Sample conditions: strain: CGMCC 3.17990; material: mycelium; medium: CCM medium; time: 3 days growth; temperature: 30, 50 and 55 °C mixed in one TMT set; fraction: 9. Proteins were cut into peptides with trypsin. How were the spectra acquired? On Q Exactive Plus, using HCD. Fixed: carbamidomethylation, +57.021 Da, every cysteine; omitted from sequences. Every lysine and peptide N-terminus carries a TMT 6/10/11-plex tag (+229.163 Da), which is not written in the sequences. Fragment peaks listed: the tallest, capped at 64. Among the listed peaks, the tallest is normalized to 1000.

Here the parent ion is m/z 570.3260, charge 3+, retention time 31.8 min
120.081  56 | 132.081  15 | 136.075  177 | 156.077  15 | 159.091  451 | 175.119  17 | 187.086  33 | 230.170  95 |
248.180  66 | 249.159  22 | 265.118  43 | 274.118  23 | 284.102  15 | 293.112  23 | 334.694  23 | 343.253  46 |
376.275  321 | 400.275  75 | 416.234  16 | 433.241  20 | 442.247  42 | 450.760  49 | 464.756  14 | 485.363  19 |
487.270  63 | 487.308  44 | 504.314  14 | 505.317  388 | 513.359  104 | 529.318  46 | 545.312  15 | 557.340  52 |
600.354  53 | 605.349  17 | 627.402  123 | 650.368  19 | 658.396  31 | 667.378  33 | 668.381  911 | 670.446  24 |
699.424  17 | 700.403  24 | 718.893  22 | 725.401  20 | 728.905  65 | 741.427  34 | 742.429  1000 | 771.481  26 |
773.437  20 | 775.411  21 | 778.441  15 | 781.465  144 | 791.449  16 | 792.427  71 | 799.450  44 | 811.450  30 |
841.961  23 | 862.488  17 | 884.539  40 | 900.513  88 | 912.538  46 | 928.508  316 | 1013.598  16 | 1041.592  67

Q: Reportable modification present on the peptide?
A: Nope.

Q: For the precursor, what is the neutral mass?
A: The calculation (m/z − 1.00728) × 3 returns 1707.956 Da.

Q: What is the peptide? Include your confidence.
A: LGLNDWIYEK
How sure: very high, 99%

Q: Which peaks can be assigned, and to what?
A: 136.075 (imm. Y), 159.091 (imm. W), 230.170 (cleaved tag), 265.118 (int YE-CO), 293.112 (int YE), 334.694 (y3^2+), 343.253 (b1), 376.275 (y1), 400.275 (b2), 485.363 (a3), 487.308 (y2-H2O), 505.317 (y2), 513.359 (b3), 627.402 (b4), 650.368 (y3-H2O), 668.381 (y3), 725.401 (b5-NH3), 742.429 (b5), 781.465 (y4), 900.513 (a6), 928.508 (b6), 1013.598 (a7), 1041.592 (b7)